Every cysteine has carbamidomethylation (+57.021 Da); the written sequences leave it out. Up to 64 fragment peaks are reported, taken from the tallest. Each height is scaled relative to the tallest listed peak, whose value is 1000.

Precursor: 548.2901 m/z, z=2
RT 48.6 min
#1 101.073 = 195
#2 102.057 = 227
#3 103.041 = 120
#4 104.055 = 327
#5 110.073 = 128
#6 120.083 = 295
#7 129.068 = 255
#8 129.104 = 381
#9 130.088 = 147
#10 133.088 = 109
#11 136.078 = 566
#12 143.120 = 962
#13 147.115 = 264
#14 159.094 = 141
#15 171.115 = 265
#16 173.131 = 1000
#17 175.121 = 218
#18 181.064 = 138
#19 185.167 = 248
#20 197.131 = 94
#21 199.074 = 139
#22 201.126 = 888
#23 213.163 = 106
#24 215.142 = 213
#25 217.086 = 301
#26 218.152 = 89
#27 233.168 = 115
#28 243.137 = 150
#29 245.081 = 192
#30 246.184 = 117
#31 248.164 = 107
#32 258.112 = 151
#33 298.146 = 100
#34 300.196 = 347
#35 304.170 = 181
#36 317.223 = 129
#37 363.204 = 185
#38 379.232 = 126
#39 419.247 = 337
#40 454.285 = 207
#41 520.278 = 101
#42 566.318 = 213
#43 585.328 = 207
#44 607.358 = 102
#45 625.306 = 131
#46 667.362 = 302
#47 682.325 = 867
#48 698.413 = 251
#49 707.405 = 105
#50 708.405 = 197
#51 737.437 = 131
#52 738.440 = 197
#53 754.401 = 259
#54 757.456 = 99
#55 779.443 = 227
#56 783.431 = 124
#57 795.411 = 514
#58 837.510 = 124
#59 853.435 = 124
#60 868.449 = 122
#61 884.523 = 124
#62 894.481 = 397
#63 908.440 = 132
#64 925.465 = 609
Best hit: GIGNSTFPFR
Probability: 0.99
Molecular formula: C50H74N14O14
Calculated mass: 1094.5509 Da
Bond coverage: 7 of 9
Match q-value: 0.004
Stretches of unproven order: G1-I2, P8-F9
Labelled peaks:
- 120.083: F immonium
- 143.120: a2
- 171.115: b2
- 175.121: y1
- 419.247: y3
- 566.318: y4
- 667.362: y5
- 754.401: y6
- 868.449: y7
- 908.440: y8-17
- 925.465: y8
Probably mixed in: M(+15.99)NNMSYSVLMHGLK (3+, m/z 547.60): y1 147.115, y3 317.223, y4 454.285, y5 585.328, y6 698.413

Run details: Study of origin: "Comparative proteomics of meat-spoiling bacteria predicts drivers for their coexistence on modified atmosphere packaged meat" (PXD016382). Conditions of this sample: material: bacterial cells; medium: meat simulation medium; time: exponential growth phase. Peptides were produced with trypsin as the protease. Instrument and fragmentation method: Q Exactive HF-X, HCD.